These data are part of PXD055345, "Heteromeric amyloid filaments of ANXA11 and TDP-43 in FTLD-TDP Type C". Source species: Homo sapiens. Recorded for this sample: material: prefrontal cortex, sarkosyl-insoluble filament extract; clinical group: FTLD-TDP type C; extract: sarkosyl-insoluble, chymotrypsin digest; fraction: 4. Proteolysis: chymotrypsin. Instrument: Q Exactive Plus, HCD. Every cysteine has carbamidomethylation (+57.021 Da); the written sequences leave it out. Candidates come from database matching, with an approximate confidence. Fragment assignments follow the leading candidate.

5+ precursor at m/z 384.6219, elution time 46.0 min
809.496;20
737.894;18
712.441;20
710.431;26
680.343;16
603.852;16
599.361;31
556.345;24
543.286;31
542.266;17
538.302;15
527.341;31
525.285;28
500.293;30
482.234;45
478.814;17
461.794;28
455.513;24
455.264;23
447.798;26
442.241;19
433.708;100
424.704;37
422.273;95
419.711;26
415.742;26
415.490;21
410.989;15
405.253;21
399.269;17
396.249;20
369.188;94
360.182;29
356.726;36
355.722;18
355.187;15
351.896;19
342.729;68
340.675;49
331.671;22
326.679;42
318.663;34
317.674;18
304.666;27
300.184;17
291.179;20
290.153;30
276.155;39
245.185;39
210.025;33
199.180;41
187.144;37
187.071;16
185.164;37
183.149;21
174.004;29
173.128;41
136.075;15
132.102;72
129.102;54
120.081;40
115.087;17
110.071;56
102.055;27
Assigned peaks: 102.055 is imm. E; 110.071 is imm. H; 132.102 is y(1); 173.128 is a(2); 187.071 is int(AD); 245.185 is y(2); 331.671 is b(6)-H2O++; 340.675 is b(6)++; 351.896 is y(10)+++; 360.182 is b(7)-H2O++; 369.188 is b(7)++; 422.273 is y(8)++; 424.704 is b(8)-H2O++; 433.708 is b(8)++; 442.241 is int(VRAD); 478.814 is y(9)++; 482.234 is b(9)++; 527.341 is y(10)++; 543.286 is b(5); 680.343 is b(6)
Candidate: TVRADHGEPIGRGTKVIL
Conf.: 90%
Formula: C83H143N27O25 | Calculated mass: 1918.0748 Da | Precursor error: -0.9 ppm | Intensity explained: 42% | Bonds covered: 8 of 17 | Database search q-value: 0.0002 | Neutral mass: 1918.073 Da | Stretches of unproven order: T1-D5, G11-V16